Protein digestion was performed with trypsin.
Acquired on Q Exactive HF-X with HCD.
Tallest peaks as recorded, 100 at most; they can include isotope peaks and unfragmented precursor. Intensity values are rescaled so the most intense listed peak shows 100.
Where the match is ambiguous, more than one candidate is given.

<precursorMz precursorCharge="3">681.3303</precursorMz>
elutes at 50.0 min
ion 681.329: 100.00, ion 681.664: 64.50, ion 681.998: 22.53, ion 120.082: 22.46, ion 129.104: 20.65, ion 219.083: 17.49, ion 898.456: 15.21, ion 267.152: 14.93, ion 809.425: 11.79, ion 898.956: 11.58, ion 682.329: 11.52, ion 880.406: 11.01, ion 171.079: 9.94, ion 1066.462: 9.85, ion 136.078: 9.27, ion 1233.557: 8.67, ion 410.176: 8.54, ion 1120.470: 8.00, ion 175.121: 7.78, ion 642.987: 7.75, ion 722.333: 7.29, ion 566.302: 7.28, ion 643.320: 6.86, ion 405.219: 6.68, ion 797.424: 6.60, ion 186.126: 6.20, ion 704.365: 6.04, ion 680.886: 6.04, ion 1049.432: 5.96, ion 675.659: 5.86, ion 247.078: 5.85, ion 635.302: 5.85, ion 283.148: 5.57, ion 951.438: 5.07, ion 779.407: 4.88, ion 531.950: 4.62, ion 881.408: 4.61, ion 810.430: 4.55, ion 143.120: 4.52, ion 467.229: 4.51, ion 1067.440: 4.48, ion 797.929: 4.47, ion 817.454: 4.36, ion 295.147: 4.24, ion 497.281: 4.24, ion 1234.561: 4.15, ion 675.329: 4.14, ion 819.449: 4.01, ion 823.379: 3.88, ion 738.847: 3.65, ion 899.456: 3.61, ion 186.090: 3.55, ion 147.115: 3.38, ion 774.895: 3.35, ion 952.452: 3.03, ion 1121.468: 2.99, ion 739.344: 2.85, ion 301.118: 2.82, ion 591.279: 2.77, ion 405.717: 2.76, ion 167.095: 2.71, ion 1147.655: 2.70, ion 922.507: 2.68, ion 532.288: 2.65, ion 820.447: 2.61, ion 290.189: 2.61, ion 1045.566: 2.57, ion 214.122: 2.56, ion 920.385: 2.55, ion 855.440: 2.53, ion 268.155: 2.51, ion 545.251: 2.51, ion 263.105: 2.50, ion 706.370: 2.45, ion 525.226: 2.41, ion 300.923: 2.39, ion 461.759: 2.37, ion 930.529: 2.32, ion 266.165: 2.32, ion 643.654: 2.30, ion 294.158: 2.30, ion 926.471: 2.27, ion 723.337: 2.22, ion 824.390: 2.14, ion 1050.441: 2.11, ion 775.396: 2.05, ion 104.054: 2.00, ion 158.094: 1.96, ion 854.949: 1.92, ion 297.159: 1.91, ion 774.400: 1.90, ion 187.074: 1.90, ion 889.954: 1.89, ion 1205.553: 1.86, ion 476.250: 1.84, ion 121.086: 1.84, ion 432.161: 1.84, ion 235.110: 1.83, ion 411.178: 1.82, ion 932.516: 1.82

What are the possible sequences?
DMSDSRVEEALKDVYER (confidence 99%)

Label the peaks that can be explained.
{"175.12": "y1", "467.23": "y3", "566.30": "y4", "809.43": "y6", "405.22": "y6++", "922.51": "y7", "461.76": "y7++", "497.28": "y8++", "797.42": "y13++", "854.95": "y14++", "898.46": "y15++", "642.99": "y16+++", "247.08": "b2", "920.39": "b8", "1049.43": "b9", "525.23": "b9++", "1120.47": "b10", "1233.56": "b11", "738.85": "b13++", "158.09": "y1-NH3", "889.95": "y15-NH3++", "219.08": "a2", "1205.55": "a11", "675.33": "prec-H2O+++", "675.66": "prec-NH3+++", "681.33": "prec+++", "104.05": "imm(M)", "136.08": "imm(Y)", "405.72": "y6++ 13C", "643.32": "y16+++ 13C", "643.65": "y16+++ 13C2", "681.66": "prec+++ 13C", "682.00": "prec+++ 13C2", "682.33": "prec+++ 13C3", "739.34": "b13++ 13C", "797.93": "y13++ 13C", "810.43": "y6 13C", "898.96": "y15++ 13C", "899.46": "y15++ 13C2", "1050.44": "b9 13C", "1121.47": "b10 13C", "1234.56": "b11 13C"}
Apparently also in the isolation window: FFDAGTSGGMSGAR, 2+, precursor 680.81. Ions: b2 295.15, b3 410.18, y7 635.30, y8 722.33, y9 823.38, y10 880.41, y11 951.44